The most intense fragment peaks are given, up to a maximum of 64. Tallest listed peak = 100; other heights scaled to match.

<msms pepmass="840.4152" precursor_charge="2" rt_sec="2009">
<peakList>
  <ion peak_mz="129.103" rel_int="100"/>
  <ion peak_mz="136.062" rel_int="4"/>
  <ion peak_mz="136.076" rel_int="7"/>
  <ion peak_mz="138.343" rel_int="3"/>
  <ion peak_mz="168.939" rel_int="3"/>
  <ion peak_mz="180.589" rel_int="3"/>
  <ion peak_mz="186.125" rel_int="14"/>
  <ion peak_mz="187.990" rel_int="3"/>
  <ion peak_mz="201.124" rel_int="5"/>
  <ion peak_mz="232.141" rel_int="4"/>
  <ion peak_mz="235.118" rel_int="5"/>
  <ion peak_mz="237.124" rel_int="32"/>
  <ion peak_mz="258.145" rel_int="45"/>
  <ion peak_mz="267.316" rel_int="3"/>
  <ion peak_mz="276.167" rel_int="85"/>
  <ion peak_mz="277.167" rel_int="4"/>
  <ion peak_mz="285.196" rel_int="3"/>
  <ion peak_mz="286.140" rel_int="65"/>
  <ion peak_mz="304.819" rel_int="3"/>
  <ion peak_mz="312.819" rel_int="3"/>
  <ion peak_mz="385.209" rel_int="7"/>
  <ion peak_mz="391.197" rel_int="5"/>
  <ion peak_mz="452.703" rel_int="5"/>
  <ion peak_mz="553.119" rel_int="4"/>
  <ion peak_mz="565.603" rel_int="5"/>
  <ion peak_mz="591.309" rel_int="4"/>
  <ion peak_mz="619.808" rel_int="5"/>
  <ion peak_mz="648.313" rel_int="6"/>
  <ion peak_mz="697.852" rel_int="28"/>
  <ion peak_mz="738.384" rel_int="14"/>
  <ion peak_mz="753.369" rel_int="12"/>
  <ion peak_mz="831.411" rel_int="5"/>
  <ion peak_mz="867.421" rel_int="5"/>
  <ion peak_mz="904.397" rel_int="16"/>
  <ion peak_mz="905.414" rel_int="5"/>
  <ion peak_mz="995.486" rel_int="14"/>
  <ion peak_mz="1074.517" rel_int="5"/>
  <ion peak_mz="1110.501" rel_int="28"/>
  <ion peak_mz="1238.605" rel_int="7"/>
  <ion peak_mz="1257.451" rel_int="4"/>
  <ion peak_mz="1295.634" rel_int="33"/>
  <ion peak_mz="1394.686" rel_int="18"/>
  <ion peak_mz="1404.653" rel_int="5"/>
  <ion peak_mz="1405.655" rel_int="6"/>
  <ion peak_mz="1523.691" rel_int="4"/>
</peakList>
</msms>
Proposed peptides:
#1 [Carbamidomethyl]-VEVGKDQEFTVDTR (0.55)
#2 VE[Carbamidomethyl]VGKDQEFTVDTR (0.15)
Localization is not certain.
Assignments, assuming the first: a1 at 129.103, int GK at 186.125, int TV at 201.124, a2 at 258.145, y2 at 276.167, b2 at 286.140, b3 at 385.209, y3 at 391.197, y5 at 591.309, y10++ at 619.808, y11++ at 648.313, y12++ at 697.852, y6 at 738.384, b13++ at 753.369, precursor-H2O++ at 831.411, y7 at 867.421, y8 at 995.486, y9 at 1110.501, y10 at 1238.605, y11 at 1295.634, y12 at 1394.686, b12 at 1404.653, b12 M+1 at 1405.655

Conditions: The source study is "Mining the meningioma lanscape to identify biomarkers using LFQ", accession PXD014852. The sample is from Homo sapiens. Recorded for this sample: material: brain tumor tissue; clinical group: meningioma. Proteolytic enzyme: trypsin. The measurements used Q Exactive as the mass spectrometer and HCD for fragmentation.